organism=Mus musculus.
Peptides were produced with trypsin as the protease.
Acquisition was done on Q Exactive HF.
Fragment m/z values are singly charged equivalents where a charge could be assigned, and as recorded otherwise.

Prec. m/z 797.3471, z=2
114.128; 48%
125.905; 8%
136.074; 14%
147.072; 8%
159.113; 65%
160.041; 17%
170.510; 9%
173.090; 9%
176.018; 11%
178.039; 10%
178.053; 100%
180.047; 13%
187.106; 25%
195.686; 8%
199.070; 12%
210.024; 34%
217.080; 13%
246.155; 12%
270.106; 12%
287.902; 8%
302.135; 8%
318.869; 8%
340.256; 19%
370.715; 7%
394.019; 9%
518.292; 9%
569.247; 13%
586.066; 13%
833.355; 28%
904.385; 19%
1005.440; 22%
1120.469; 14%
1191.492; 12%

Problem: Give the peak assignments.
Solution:
mz,ion
246.155,y2 +AR
569.247,y4 +YC(cam)
833.355,y6 +TY
904.385,y7 +A
1005.440,y8 +T
1120.469,y9 +D
1191.492,y10 +A
187.106,b2 +SV
302.135,b3 +D
159.113,a2
136.074,imm(Y)

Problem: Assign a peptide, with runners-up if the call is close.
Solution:
1) SVDTADTATYYC(cam)AR (99%)